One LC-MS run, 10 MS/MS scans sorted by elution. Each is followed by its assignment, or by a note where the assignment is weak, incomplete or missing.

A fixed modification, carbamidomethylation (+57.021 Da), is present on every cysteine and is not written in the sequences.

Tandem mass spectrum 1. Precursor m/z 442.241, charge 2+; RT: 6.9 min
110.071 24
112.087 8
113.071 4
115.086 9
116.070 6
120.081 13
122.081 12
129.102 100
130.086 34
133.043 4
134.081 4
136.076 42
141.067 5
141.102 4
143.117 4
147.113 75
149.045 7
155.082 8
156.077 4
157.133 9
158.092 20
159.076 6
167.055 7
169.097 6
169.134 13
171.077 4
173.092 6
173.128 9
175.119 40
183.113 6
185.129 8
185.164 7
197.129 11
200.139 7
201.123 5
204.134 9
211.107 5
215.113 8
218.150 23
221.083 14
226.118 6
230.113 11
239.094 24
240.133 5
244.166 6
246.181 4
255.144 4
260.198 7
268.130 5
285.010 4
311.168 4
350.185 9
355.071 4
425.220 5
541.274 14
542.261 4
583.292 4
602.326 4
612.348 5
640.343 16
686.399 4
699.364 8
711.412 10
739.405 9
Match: no confident match

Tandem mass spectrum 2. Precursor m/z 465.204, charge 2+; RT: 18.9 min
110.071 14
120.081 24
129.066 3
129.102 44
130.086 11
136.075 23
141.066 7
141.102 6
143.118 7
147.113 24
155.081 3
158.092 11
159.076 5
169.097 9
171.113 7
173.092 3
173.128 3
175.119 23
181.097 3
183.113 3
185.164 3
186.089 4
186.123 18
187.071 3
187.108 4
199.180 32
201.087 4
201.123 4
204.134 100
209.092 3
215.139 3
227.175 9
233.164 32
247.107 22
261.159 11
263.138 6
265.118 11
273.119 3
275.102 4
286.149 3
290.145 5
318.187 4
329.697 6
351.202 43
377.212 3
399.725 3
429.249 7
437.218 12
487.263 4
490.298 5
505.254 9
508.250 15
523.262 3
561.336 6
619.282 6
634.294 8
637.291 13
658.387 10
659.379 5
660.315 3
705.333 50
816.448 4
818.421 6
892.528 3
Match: EYEAFDR
Estimated probability: 0.90
Other contenders: nothing close
Elemental formula: C41H56N10O15; Order not shown by the fragments: E1-Y2
Explained peaks:
110.071 14 unknown
120.081 24 Imm-F
129.066 3 unknown
129.102 44 unknown
130.086 11 unknown
136.075 23 Imm-Y
141.066 7 unknown
141.102 6 unknown
143.118 7 unknown
147.113 24 unknown
155.081 3 unknown
158.092 11 y1-NH3
159.076 5 unknown
169.097 9 unknown
171.113 7 unknown
173.092 3 unknown
173.128 3 unknown
175.119 23 y1
181.097 3 unknown
183.113 3 unknown
185.164 3 unknown
186.089 4 unknown
186.123 18 unknown
187.071 3 unknown
187.108 4 unknown
199.180 32 unknown
201.087 4 unknown
201.123 4 unknown
204.134 100 unknown
209.092 3 unknown
215.139 3 unknown
227.175 9 unknown
233.164 32 unknown
247.107 22 unknown
261.159 11 unknown
263.138 6 unknown
265.118 11 a2
273.119 3 y2-NH3
275.102 4 b2-H2O
286.149 3 unknown
290.145 5 y2
318.187 4 unknown
329.697 6 unknown
351.202 43 unknown
377.212 3 unknown
399.725 3 unknown
429.249 7 unknown
437.218 12 y3
487.263 4 unknown
490.298 5 unknown
505.254 9 unknown
508.250 15 y4
523.262 3 unknown
561.336 6 unknown
619.282 6 y5-H2O
634.294 8 unknown
637.291 13 y5
658.387 10 unknown
659.379 5 unknown
660.315 3 unknown
705.333 50 unknown
816.448 4 unknown
818.421 6 unknown
892.528 3 unknown

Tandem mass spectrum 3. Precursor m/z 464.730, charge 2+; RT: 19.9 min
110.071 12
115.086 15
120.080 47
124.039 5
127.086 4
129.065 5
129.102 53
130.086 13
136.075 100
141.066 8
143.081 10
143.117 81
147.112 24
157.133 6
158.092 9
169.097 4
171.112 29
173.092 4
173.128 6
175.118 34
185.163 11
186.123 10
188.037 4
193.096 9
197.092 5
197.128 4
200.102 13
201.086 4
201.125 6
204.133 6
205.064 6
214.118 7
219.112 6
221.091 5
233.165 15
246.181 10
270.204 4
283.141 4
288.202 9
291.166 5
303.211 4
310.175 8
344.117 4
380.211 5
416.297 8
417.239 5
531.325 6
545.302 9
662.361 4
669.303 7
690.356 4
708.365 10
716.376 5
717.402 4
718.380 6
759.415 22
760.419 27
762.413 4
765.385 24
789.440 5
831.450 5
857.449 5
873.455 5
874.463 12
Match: YGYQEIR
Estimated probability: 0.90
Other contenders: nothing close
Elemental formula: C42H61N11O13; Order not shown by the fragments: none
Explained peaks:
110.071 12 unknown
115.086 15 unknown
120.080 47 unknown
124.039 5 unknown
127.086 4 unknown
129.065 5 unknown
129.102 53 unknown
130.086 13 unknown
136.075 100 Imm-Y
141.066 8 unknown
143.081 10 unknown
143.117 81 unknown
147.112 24 unknown
157.133 6 unknown
158.092 9 y1-NH3
169.097 4 unknown
171.112 29 unknown
173.092 4 unknown
173.128 6 unknown
175.118 34 y1
185.163 11 unknown
186.123 10 unknown
188.037 4 unknown
193.096 9 a2
197.092 5 unknown
197.128 4 unknown
200.102 13 unknown
201.086 4 unknown
201.125 6 unknown
204.133 6 unknown
205.064 6 unknown
214.118 7 unknown
219.112 6 unknown
221.091 5 b2
233.165 15 unknown
246.181 10 unknown
270.204 4 unknown
283.141 4 unknown
288.202 9 y2
291.166 5 unknown
303.211 4 unknown
310.175 8 unknown
344.117 4 unknown
380.211 5 unknown
416.297 8 unknown
417.239 5 y3
531.325 6 unknown
545.302 9 y4
662.361 4 unknown
669.303 7 unknown
690.356 4 y5-H2O
708.365 10 y5
716.376 5 unknown
717.402 4 unknown
718.380 6 unknown
759.415 22 unknown
760.419 27 unknown
762.413 4 unknown
765.385 24 y6
789.440 5 unknown
831.450 5 unknown
857.449 5 unknown
873.455 5 unknown
874.463 12 unknown
Probably mixed in: AVAAGM[+15.9949]NPMDLKR [z=3] - b2 171.112, y2 303.211, y3 416.297, y4 531.325, y5 662.361, y6 759.415, y7 873.455

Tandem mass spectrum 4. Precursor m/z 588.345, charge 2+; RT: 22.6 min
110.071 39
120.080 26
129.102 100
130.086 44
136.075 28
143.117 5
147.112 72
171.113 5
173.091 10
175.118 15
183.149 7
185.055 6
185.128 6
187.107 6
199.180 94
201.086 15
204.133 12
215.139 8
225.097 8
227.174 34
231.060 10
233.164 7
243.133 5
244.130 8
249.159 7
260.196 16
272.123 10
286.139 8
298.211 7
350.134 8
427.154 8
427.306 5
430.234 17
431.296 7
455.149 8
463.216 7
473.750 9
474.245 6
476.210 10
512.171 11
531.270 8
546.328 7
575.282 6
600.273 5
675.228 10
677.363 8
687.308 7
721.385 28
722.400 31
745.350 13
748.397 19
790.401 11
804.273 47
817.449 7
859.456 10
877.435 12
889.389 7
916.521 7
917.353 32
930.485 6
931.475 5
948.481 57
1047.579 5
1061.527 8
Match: KVNIPSYQVK
Estimated probability: 0.40
Other contenders: none of these 0.60
Explained peaks:
110.071 39 unknown
120.080 26 unknown
129.102 100 y1-H2O
130.086 44 y1-NH3
136.075 28 Imm-Y
143.117 5 unknown
147.112 72 y1
171.113 5 unknown
173.091 10 unknown
175.118 15 unknown
183.149 7 unknown
185.055 6 unknown
185.128 6 unknown
187.107 6 unknown
199.180 94 unknown
201.086 15 unknown
204.133 12 unknown
215.139 8 unknown
225.097 8 unknown
227.174 34 unknown
231.060 10 unknown
233.164 7 unknown
243.133 5 unknown
244.130 8 unknown
249.159 7 unknown
260.196 16 unknown
272.123 10 unknown
286.139 8 unknown
298.211 7 unknown
350.134 8 unknown
427.154 8 unknown
427.306 5 unknown
430.234 17 unknown
431.296 7 unknown
455.149 8 unknown
463.216 7 unknown
473.750 9 unknown
474.245 6 unknown
476.210 10 unknown
512.171 11 unknown
531.270 8 unknown
546.328 7 unknown
575.282 6 unknown
600.273 5 unknown
675.228 10 unknown
677.363 8 unknown
687.308 7 unknown
721.385 28 y6
722.400 31 unknown
745.350 13 unknown
748.397 19 unknown
790.401 11 unknown
804.273 47 unknown
817.449 7 y7-NH3
859.456 10 unknown
877.435 12 unknown
889.389 7 unknown
916.521 7 unknown
917.353 32 unknown
930.485 6 unknown
931.475 5 y8-NH3
948.481 57 unknown
1047.579 5 y9
1061.527 8 unknown

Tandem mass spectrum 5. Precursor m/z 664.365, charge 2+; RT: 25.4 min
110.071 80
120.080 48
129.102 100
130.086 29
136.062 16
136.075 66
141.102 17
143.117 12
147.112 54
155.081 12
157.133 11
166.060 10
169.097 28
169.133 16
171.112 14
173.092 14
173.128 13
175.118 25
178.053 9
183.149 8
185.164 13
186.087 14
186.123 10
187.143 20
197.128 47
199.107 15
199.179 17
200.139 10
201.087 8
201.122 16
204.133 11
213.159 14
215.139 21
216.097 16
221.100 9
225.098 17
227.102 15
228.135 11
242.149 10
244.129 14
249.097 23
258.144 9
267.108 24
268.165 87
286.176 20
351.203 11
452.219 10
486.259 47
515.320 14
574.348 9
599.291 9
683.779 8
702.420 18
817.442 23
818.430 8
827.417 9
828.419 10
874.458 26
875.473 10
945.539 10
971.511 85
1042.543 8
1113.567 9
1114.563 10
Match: not identified

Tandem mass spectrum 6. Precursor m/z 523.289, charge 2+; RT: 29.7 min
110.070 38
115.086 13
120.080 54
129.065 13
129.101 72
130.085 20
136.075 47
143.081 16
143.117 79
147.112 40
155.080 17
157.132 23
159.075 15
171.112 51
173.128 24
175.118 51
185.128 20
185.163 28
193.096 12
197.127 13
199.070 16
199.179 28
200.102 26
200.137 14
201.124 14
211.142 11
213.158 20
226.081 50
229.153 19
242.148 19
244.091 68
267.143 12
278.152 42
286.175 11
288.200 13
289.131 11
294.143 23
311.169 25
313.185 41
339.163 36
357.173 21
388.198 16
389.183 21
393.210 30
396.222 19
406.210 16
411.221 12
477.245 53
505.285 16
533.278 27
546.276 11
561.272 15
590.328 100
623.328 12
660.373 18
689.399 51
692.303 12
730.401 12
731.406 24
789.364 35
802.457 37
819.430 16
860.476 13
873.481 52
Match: ENLVLAQMK
Estimated probability: 0.99
Other contenders: nothing close
Elemental formula: C45H80N12O14S; Order not shown by the fragments: E1-N2
Explained peaks:
110.070 38 unknown
115.086 13 unknown
120.080 54 unknown
129.065 13 unknown
129.101 72 y1-H2O
130.085 20 y1-NH3
136.075 47 unknown
143.081 16 unknown
143.117 79 unknown
147.112 40 y1
155.080 17 unknown
157.132 23 unknown
159.075 15 unknown
171.112 51 unknown
173.128 24 unknown
175.118 51 unknown
185.128 20 unknown
185.163 28 unknown
193.096 12 unknown
197.127 13 unknown
199.070 16 unknown
199.179 28 unknown
200.102 26 unknown
200.137 14 unknown
201.124 14 unknown
211.142 11 unknown
213.158 20 unknown
226.081 50 b2-H2O
229.153 19 unknown
242.148 19 unknown
244.091 68 b2
267.143 12 unknown
278.152 42 y2
286.175 11 unknown
288.200 13 unknown
289.131 11 unknown
294.143 23 unknown
311.169 25 unknown
313.185 41 internal LAQ
339.163 36 b3-H2O
357.173 21 b3
388.198 16 y3-H2O
389.183 21 y3-NH3
393.210 30 unknown
396.222 19 unknown
406.210 16 y3
411.221 12 unknown
477.245 53 y4
505.285 16 unknown
533.278 27 unknown
546.276 11 unknown
561.272 15 unknown
590.328 100 y5
623.328 12 unknown
660.373 18 unknown
689.399 51 y6
692.303 12 unknown
730.401 12 unknown
731.406 24 unknown
789.364 35 unknown
802.457 37 unknown
819.430 16 unknown
860.476 13 unknown
873.481 52 unknown

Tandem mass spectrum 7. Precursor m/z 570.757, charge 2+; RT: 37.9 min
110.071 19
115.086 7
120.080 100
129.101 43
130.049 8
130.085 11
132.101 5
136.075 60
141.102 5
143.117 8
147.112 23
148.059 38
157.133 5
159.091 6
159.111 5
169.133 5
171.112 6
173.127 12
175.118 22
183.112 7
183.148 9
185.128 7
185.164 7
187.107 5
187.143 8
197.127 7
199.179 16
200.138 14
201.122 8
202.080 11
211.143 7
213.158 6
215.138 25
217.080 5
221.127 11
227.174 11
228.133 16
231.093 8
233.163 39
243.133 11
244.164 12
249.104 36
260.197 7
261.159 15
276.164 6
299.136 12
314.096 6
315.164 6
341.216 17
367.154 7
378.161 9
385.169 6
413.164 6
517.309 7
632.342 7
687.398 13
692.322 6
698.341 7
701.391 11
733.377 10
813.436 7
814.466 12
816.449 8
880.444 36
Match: EDSVSNLFTE
Estimated probability: 0.40
Other contenders: none of these 0.60
Explained peaks:
110.071 19 unknown
115.086 7 unknown
120.080 100 Imm-F
129.101 43 unknown
130.049 8 y1-H2O
130.085 11 unknown
132.101 5 unknown
136.075 60 unknown
141.102 5 unknown
143.117 8 unknown
147.112 23 unknown
148.059 38 y1
157.133 5 unknown
159.091 6 unknown
159.111 5 unknown
169.133 5 unknown
171.112 6 unknown
173.127 12 unknown
175.118 22 unknown
183.112 7 unknown
183.148 9 unknown
185.128 7 unknown
185.164 7 unknown
187.107 5 unknown
187.143 8 unknown
197.127 7 unknown
199.179 16 unknown
200.138 14 unknown
201.122 8 unknown
202.080 11 unknown
211.143 7 unknown
213.158 6 unknown
215.138 25 unknown
217.080 5 a2
221.127 11 unknown
227.174 11 unknown
228.133 16 unknown
231.093 8 y2-H2O
233.163 39 unknown
243.133 11 unknown
244.164 12 unknown
249.104 36 y2
260.197 7 unknown
261.159 15 unknown
276.164 6 unknown
299.136 12 unknown
314.096 6 b3-H2O
315.164 6 internal SNL
341.216 17 unknown
367.154 7 unknown
378.161 9 y3-H2O
385.169 6 unknown
413.164 6 b4-H2O
517.309 7 unknown
632.342 7 unknown
687.398 13 unknown
692.322 6 y6-H2O
698.341 7 unknown
701.391 11 unknown
733.377 10 unknown
813.436 7 unknown
814.466 12 unknown
816.449 8 unknown
880.444 36 unknown

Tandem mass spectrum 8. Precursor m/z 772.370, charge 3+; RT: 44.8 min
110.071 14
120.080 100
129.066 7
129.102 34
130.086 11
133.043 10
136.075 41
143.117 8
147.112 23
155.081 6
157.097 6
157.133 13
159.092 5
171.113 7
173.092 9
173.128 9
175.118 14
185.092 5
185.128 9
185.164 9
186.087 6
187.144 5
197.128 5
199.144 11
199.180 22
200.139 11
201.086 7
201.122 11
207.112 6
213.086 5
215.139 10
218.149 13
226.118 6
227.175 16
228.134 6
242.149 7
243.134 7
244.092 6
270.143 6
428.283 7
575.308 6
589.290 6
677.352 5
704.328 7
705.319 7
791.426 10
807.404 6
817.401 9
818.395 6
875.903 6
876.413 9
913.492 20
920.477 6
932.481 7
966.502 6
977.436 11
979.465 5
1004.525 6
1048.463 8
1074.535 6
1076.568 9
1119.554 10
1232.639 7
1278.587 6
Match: EAGGFLHLINSGAACLDANGEAK
Estimated probability: 0.90
Other contenders: nothing close
Elemental formula: C98H155N29O34S; Order not shown by the fragments: E1-A2, G3-A13, A18-E21
Explained peaks:
110.071 14 Imm-H
120.080 100 Imm-F
129.066 7 unknown
129.102 34 y1-H2O
130.086 11 y1-NH3
133.043 10 Imm-C(cam)
136.075 41 unknown
143.117 8 unknown
147.112 23 y1
155.081 6 unknown
157.097 6 unknown
157.133 13 unknown
159.092 5 unknown
171.113 7 unknown
173.092 9 a2
173.128 9 unknown
175.118 14 unknown
185.092 5 unknown
185.128 9 unknown
185.164 9 unknown
186.087 6 internal AGG
187.144 5 unknown
197.128 5 unknown
199.144 11 unknown
199.180 22 unknown
200.139 11 y2-H2O
201.086 7 b2
201.122 11 y2-NH3
207.112 6 unknown
213.086 5 unknown
215.139 10 unknown
218.149 13 y2
226.118 6 unknown
227.175 16 unknown
228.134 6 unknown
242.149 7 unknown
243.134 7 unknown
244.092 6 unknown
270.143 6 unknown
428.283 7 unknown
575.308 6 unknown
589.290 6 y6
677.352 5 unknown
704.328 7 y7
705.319 7 unknown
791.426 10 unknown
807.404 6 b8-H2O
817.401 9 y8
818.395 6 unknown
875.903 6 unknown
876.413 9 unknown
913.492 20 unknown
920.477 6 unknown
932.481 7 unknown
966.502 6 unknown
977.436 11 y9
979.465 5 unknown
1004.525 6 unknown
1048.463 8 y10
1074.535 6 unknown
1076.568 9 unknown
1119.554 10 unknown
1232.639 7 unknown
1278.587 6 unknown

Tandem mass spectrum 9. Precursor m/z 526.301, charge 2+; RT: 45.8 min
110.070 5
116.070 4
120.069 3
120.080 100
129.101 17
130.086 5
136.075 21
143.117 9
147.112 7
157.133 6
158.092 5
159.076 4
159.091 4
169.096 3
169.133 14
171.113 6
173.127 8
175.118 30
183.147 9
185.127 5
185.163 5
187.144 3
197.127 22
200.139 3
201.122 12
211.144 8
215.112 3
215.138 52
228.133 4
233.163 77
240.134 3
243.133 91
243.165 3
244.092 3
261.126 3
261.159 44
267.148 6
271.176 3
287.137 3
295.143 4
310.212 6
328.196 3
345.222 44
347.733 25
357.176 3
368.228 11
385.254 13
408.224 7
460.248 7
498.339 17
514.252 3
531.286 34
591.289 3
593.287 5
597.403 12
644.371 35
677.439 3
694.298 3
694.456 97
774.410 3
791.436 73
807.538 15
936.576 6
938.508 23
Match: IFFLADGIR
Estimated probability: 0.99
Other contenders: nothing close
Elemental formula: C51H78N12O12; Order not shown by the fragments: G7-I8
Explained peaks:
110.070 5 unknown
116.070 4 unknown
120.069 3 unknown
120.080 100 Imm-F
129.101 17 unknown
130.086 5 unknown
136.075 21 unknown
143.117 9 internal GI-CO
147.112 7 unknown
157.133 6 internal LA-CO
158.092 5 y1-NH3
159.076 4 unknown
159.091 4 unknown
169.096 3 unknown
169.133 14 unknown
171.113 6 internal GI
173.127 8 unknown
175.118 30 y1
183.147 9 unknown
185.127 5 internal LA
185.163 5 unknown
187.144 3 unknown
197.127 22 unknown
200.139 3 unknown
201.122 12 unknown
211.144 8 unknown
215.112 3 unknown
215.138 52 unknown
228.133 4 unknown
233.163 77 a2
240.134 3 unknown
243.133 91 unknown
243.165 3 unknown
244.092 3 internal ADG
261.126 3 unknown
261.159 44 b2
267.148 6 internal FF-CO
271.176 3 y2-NH3
287.137 3 unknown
295.143 4 internal FF
310.212 6 unknown
328.196 3 y3-NH3
345.222 44 y3
347.733 25 unknown
357.176 3 internal LADG
368.228 11 unknown
385.254 13 unknown
408.224 7 b3
460.248 7 y4
498.339 17 unknown
514.252 3 y5-NH3
531.286 34 y5
591.289 3 unknown
593.287 5 unknown
597.403 12 unknown
644.371 35 y6
677.439 3 unknown
694.298 3 unknown
694.456 97 unknown
774.410 3 y7-NH3
791.436 73 y7
807.538 15 unknown
936.576 6 unknown
938.508 23 y8

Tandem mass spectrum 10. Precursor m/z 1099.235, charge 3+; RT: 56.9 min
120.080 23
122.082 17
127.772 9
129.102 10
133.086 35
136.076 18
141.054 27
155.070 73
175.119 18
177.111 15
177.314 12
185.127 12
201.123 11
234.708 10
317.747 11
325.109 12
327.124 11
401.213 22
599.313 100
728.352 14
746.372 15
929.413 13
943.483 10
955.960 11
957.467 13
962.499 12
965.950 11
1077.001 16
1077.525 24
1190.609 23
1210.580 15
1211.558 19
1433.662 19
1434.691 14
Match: none found

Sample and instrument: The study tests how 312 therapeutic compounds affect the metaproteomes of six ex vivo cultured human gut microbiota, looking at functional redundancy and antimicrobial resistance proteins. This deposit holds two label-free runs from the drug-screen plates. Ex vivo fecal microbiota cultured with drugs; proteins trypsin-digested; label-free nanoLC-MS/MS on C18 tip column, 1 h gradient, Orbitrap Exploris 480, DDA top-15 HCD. Recorded for this sample: organism: human gut metagenome; material: feces (ex vivo cultured gut microbiota). The peptides come from proteins digested with trypsin. Run on Orbitrap Exploris 480, fragmented with HCD.